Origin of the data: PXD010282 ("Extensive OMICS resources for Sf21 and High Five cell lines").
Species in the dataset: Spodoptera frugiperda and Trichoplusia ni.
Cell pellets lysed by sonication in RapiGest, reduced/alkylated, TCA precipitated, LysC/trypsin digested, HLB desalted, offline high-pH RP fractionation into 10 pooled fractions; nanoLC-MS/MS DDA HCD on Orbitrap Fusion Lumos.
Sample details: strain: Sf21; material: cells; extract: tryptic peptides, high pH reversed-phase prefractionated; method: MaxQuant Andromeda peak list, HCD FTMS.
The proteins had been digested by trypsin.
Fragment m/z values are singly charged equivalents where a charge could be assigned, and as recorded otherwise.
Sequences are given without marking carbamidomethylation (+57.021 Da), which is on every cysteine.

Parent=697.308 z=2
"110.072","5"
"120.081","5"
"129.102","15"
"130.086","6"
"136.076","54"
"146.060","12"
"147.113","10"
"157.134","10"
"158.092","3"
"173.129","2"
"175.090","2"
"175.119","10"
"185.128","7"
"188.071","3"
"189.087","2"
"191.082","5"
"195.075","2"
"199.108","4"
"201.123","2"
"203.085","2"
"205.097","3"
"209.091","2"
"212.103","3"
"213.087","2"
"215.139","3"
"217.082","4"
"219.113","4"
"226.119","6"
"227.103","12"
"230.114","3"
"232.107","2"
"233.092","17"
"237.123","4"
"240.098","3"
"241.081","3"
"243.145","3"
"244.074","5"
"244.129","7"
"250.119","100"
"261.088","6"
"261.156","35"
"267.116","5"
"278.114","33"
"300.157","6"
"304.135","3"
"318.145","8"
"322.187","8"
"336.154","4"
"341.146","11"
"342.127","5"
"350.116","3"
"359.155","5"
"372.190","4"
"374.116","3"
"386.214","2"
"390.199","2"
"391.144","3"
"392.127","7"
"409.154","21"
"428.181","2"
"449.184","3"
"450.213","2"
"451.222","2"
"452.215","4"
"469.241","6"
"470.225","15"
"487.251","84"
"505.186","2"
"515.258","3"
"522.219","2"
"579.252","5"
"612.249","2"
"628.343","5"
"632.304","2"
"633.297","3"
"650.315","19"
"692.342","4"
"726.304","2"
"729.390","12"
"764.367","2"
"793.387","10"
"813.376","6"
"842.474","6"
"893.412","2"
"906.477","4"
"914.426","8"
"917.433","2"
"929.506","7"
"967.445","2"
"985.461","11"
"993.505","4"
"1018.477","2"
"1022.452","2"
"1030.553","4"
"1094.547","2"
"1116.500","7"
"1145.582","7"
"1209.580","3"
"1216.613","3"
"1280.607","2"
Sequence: NYMATYYPENK (99%)
PTMs: none | Calculated mass: 1392.6020 Da | Explained intensity: 65% | Bond coverage: 9 of 10 | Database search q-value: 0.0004 | Neutral mass: 1392.601 Da | Order taken from the database: N1-Y2
Annotated peaks:
  129.102 y1-H2O+
  130.086 y1-NH3+
  136.076 imm(Y)
  147.113 y1+
  175.090 int MA-CO
  199.108 int PE-CO
  203.085 int MA
  209.091 int PE-H2O
  227.103 int PE
  243.145 y2-H2O+
  244.129 y2-NH3+
  250.119 a2+
  261.088 b2-NH3+
  261.156 y2+
  278.114 b2+
  304.135 int MAT
  318.145 int ATY-H2O
  336.154 int ATY
  341.146 int PEN
  372.190 y3-H2O+
  390.199 y3+
  391.144 b3-H2O+
  392.127 b3-NH3+
  409.154 b3+
  428.181 int TYY
  469.241 y4-H2O+
  470.225 y4-NH3+
  487.251 y4+
  632.304 y5-H2O+
  650.315 y5+
  813.376 y6+
  914.426 y7+
  967.445 y8-H2O+
  985.461 y8+
  1116.500 y9+